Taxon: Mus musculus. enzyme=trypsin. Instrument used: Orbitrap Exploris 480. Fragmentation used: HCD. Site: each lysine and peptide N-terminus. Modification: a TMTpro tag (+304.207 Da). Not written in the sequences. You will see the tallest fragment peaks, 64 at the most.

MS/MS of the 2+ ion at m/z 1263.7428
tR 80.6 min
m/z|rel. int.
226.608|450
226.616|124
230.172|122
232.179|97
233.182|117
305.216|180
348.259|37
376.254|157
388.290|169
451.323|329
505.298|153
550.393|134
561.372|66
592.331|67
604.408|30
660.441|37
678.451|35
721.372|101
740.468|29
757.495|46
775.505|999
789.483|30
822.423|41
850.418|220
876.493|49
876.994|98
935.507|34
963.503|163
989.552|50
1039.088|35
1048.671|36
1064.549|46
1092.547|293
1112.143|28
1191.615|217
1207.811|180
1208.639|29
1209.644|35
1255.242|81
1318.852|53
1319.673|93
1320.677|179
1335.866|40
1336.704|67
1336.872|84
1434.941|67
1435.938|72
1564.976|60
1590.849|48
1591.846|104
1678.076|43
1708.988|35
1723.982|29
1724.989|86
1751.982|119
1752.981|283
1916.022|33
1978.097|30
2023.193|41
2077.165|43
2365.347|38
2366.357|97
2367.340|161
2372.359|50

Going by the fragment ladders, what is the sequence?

The precursor ion (m/z 1263.7428, charge 2+) has a neutral mass of 2525.471 Da.

The y series is read from the C-terminus and starts from water plus a proton (19.018):
y1 451.323: +432.305 = K(+304.21)
y2 550.393: +99.070 = V
y3 678.451: +128.058 = Q
y4 775.505: +97.054 = P
y5 1207.811: +432.306 = K(+304.21)
y6 1335.866: +128.055 = Q
y7 1434.941: +99.075 = V
MH+ exceeds the last y ion by 1091.54, corresponding to residues not identified by this step

b series from the N-terminal end, starting value H+ (1.007):
b1 376.254: +375.247 = A with the terminal +304.21
b2 505.298: +129.044 = E
b3 592.331: +87.033 = S
b4 721.372: +129.041 = E
b5 850.418: +129.046 = E
b6 963.503: +113.085 = L/I
b7 1092.547: +129.044 = E
b8 1191.615: +99.068 = V
b9 1319.673: +128.058 = Q
b10 1751.982: +432.309 = K(+304.21)

This spectrum was matched to AESEELEVQKPQVK, which has a computed mass of 2525.452 Da. The steps do not tell L from I, so the letters chosen there are not shown by the ladders.

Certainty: 0.99
Annotated peaks:
  305.216 tag ion
  348.259 a1
  376.254 b1
  451.323 y1
  505.298 b2
  550.393 y2
  561.372 internal QK
  592.331 b3
  660.441 y3-H2O
  678.451 y3
  721.372 b4
  757.495 y4-H2O
  775.505 y4
  789.483 internal EVQK
  822.423 a5
  850.418 b5
  876.493 b10^2
  876.994 b10^2 iso1
  935.507 a6
  963.503 b6
  1064.549 a7
  1092.547 b7
  1191.615 b8
  1207.811 y5
  1318.852 y6-NH3
  1319.673 b9
  1335.866 y6
  1434.941 y7
  1435.938 y7 iso1
  1723.982 a10
  1751.982 b10